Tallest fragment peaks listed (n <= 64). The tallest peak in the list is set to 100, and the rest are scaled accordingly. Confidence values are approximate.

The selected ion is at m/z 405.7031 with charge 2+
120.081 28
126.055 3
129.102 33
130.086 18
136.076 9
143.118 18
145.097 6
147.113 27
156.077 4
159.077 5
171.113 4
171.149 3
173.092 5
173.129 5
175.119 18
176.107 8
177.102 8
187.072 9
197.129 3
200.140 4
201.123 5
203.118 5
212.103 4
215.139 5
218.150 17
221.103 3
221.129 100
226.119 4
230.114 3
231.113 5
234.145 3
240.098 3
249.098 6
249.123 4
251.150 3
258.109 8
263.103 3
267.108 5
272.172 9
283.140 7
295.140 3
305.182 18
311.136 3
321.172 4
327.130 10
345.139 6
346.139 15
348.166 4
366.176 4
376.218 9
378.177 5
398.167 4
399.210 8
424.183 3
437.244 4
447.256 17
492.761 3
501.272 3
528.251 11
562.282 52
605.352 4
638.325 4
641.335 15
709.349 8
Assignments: 147.113 y1 +K; 218.150 y2 +A; 305.182 y3 +S; 376.218 y4 +A; 447.256 y5 +A; 562.282 y6 +D; 709.349 y7 +F; 249.123 b2 +TF; 129.102 y1-H2O; 130.086 y1-NH3; 200.140 y2-H2O; 201.123 y2-NH3; 231.113 b2-H2O; 346.139 b3-H2O; 221.129 a2; 159.077 int(AS); 187.072 int(DA); 212.103 int(AAS-H2O); 230.114 int(AAS); 258.109 int(DAA); 263.103 int(FD); 345.139 int(DAAS); 120.081 imm. F
First choice: TFDAASAK
ID confidence: secure
Modified residues: none
Calculated monoisotopic mass: 809.3919 Da
Precursor error: -0.4 ppm
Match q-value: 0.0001
Observed mass: 809.392 Da
Residues the ladder does not order: none

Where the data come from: Sample details: organism: human gut microbiota; material: fecal microbes (stool). Proteins were proteolysed with trypsin. Acquisition: HCD on Orbitrap Fusion.